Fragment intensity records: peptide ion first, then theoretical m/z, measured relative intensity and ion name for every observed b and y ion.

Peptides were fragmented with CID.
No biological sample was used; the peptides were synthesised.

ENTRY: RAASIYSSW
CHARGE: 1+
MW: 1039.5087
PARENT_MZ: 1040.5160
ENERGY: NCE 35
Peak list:
(386.2146) 7 = b4
(499.2987) 5 = b5
(542.2245) 3 = y4
(662.3621) 16 = b6
(742.3406) 2 = y6
(749.3940) 21 = b7
(836.4261) 100 = b8
(884.4149) 2 = y8
//

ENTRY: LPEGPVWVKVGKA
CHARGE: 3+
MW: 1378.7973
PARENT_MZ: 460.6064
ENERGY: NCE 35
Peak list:
(211.1441) 13 = b2
(340.1867) 7 = b3
(374.2398) 13 = y4
(394.2449) 20 = y7(2+)
(492.3055) 13 = y9(2+)
(502.3347) 20 = y5
(503.7896) 7 = b9(2+)
(520.8162) 47 = y10(2+)
(585.3375) 100 = y11(2+)
(593.3293) 13 = b6
(601.4032) 20 = y6
(633.8639) 100 = y12(2+)
(645.8821) 13 = b12(2+)
(787.4825) 7 = y7
//

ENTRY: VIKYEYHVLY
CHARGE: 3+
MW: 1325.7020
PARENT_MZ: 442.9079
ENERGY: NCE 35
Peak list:
(182.0812) 36 = y1
(213.1598) 13 = b2
(295.1652) 18 = y2
(394.2336) 1 = y3
(467.2451) 26 = b7(2+)
(516.7793) 57 = b8(2+)
(557.7820) 71 = y8(2+)
(573.3213) 100 = b9(2+)
(614.3240) 57 = y9(2+)
(694.3559) 2 = y5
(933.4828) 17 = b7
//

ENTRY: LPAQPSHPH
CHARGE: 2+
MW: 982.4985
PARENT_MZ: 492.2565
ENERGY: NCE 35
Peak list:
(156.0768) 13 = y1
(211.1441) 7 = b2
(253.1295) 29 = y2
(282.1812) 11 = b3
(287.6403) 2 = y5(2+)
(351.6695) 2 = y6(2+)
(366.1954) 3 = b7(2+)
(387.1881) 7 = y7(2+)
(390.1884) 3 = y3
(410.2398) 38 = b4
(414.7218) 4 = b8(2+)
(435.7145) 100 = y8(2+)
(477.2205) 9 = y4
(574.2732) 84 = y5
(594.3246) 4 = b6
(702.3318) 6 = y6
(731.3835) 44 = b7
(773.3689) 24 = y7
(828.4363) 10 = b8
(870.4217) 5 = y8
//

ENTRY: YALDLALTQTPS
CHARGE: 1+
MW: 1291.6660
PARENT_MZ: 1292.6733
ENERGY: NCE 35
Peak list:
(463.2187) 1 = b4
(576.3028) 2 = b5
(646.3406) 2 = y6
(647.3399) 5 = b6
(717.3777) 1 = y7
(760.4240) 13 = b7
(830.4618) 1 = y8
(861.4716) 13 = b8
(989.5302) 30 = b9
(1058.5729) 3 = y10
(1090.5779) 100 = b10
(1187.6306) 17 = b11
//

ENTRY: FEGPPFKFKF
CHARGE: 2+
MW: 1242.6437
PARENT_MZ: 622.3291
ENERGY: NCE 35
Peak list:
(277.1183) 23 = b2
(294.1812) 7 = y2
(334.1397) 6 = b3
(402.2080) 5 = b7(2+)
(407.2365) 2 = y6(2+)
(431.1925) 2 = b4
(441.2496) 5 = y3
(455.7629) 14 = y7(2+)
(475.7422) 10 = b8(2+)
(484.2737) 52 = y8(2+)
(528.2453) 4 = b5
(539.7897) 100 = b9(2+)
(548.7949) 22 = y9(2+)
(569.3446) 7 = y4
(675.3137) 6 = b6
(716.4130) 2 = y5
(803.4086) 16 = b7
(813.4658) 10 = y6
(910.5186) 7 = y7
(950.4771) 15 = b8
(967.5400) 18 = y8
(1078.5720) 15 = b9
//

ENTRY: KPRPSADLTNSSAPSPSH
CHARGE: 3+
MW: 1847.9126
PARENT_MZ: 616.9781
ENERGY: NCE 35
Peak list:
(243.1088) 2 = y2
(262.6268) 5 = y5(2+)
(340.1616) 15 = y3
(341.6614) 3 = y7(2+)
(376.7061) 13 = b7(2+)
(382.2561) 2 = b3
(427.1936) 4 = y4
(433.2481) 15 = b8(2+)
(442.1989) 1 = y9(2+)
(483.7720) 24 = b9(2+)
(492.7227) 2 = y10(2+)
(524.2463) 100 = y5
(540.7935) 34 = b10(2+)
(549.2647) 2 = y11(2+)
(566.3409) 3 = b5
(584.3094) 54 = b11(2+)
(595.2834) 33 = y6
(606.7782) 9 = y12(2+)
(627.8255) 19 = b12(2+)
(637.3780) 2 = b6
(663.3441) 84 = b13(2+)
(682.3155) 32 = y7
(711.8704) 3 = b14(2+)
(734.3392) 3 = y15(2+)
(752.4050) 6 = b7
(755.3864) 12 = b15(2+)
(769.3475) 21 = y8
(803.9128) 1 = b16(2+)
(812.3897) 3 = y16(2+)
(847.4288) 21 = b17(2+)
(860.9161) 3 = y17(2+)
(865.4890) 9 = b8
(883.3904) 16 = y9
(966.5367) 6 = b9
(984.4381) 3 = y10
(1080.5796) 3 = b10
(1097.5222) 3 = y11
(1325.6808) 2 = b13
//

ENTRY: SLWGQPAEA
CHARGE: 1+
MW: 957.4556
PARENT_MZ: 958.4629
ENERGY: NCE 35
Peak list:
(387.1874) 85 = y4
(444.2242) 8 = b4
(515.2460) 4 = y5
(572.2827) 69 = b5
(669.3355) 12 = b6
(740.3726) 23 = b7
(758.3468) 41 = y7
(869.4152) 100 = b8
(871.4308) 2 = y8
//

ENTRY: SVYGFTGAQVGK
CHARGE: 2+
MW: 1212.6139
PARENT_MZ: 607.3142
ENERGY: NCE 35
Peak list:
(187.1077) 2 = b2
(204.1343) 5 = y2
(303.2027) 5 = y3
(350.1711) 5 = b3
(407.1925) 3 = b4
(431.2613) 4 = y4
(502.2984) 3 = y5
(514.2640) 100 = y10(2+)
(554.2609) 6 = b5
(559.3198) 18 = y6
(655.3086) 5 = b6
(660.3675) 24 = y7
(712.3301) 1 = b7
(783.3672) 2 = b8
(807.4359) 10 = y8
(864.4574) 21 = y9
(911.4258) 4 = b9
(1010.4942) 11 = b10
(1027.5208) 22 = y10
(1067.5156) 2 = b11
//

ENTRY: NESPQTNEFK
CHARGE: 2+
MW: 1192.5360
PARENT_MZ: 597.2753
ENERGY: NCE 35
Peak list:
(244.0928) 40 = b2
(294.1812) 7 = y2
(331.1248) 17 = b3
(423.2238) 3 = y3
(432.2165) 9 = y7(2+)
(475.7325) 14 = y8(2+)
(537.2667) 4 = y4
(540.2538) 2 = y9(2+)
(556.2361) 3 = b5
(638.3144) 6 = y5
(657.2839) 1 = b6
(766.3730) 2 = y6
(771.3268) 1 = b7
(863.4258) 79 = y7
(900.3694) 5 = b8
(950.4578) 100 = y8
(1047.4377) 3 = b9
//

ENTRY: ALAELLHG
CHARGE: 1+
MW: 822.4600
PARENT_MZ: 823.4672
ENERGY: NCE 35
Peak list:
(326.1823) 9 = y3
(385.2082) 4 = b4
(439.2664) 5 = y4
(498.2922) 25 = b5
(568.3090) 5 = y5
(611.3763) 30 = b6
(639.3461) 7 = y6
(748.4352) 100 = b7
//

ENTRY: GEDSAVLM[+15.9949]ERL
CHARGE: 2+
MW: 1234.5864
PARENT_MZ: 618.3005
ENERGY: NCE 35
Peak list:
(187.0713) 3 = b2
(288.2030) 10 = y2
(302.0983) 7 = b3
(389.1303) 7 = b4
(417.2456) 27 = y3
(424.2390) 3 = y7(2+)
(460.1674) 25 = b5
(467.7549) 2 = y8(2+)
(525.2684) 11 = y9(2+)
(552.7531) 94 = b10(2+)
(559.2358) 38 = b6
(564.2810) 53 = y4
(672.3199) 23 = b7
(677.3651) 100 = y5
(776.4335) 62 = y6
(819.3553) 16 = b8
(847.4706) 16 = y7
(934.5026) 10 = y8
(948.3979) 8 = b9
(1049.5295) 8 = y9
(1104.4990) 2 = b10
//

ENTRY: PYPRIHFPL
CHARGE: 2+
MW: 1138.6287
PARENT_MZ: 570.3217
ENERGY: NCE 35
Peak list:
(229.1547) 67 = y2
(261.1234) 16 = b2
(376.2231) 30 = y3
(382.7137) 5 = b6(2+)
(440.2636) 40 = y7(2+)
(456.2480) 32 = b7(2+)
(504.7743) 54 = b8(2+)
(513.2820) 12 = y4
(514.2772) 13 = b4
(521.7953) 10 = y8(2+)
(626.3661) 2 = y5
(627.3613) 5 = b5
(764.4202) 40 = b6
(782.4672) 1 = y6
(879.5200) 86 = y7
(911.4886) 100 = b7
(1008.5414) 2 = b8
(1042.5833) 1 = y8
//

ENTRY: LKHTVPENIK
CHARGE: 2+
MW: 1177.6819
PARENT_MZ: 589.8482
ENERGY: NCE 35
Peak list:
(242.1863) 18 = b2
(338.7107) 4 = b6(2+)
(374.2398) 5 = y3
(379.2452) 5 = b3
(400.7292) 4 = y7(2+)
(460.2534) 44 = b8(2+)
(469.2587) 100 = y8(2+)
(480.2929) 9 = b4
(503.2824) 5 = y4
(516.7955) 4 = b9(2+)
(533.3062) 5 = y9(2+)
(579.3613) 31 = b5
(600.3351) 40 = y5
(699.4036) 16 = y6
(800.4512) 38 = y7
(805.4567) 4 = b7
(919.4996) 13 = b8
(937.5101) 44 = y8
(1032.5836) 9 = b9
//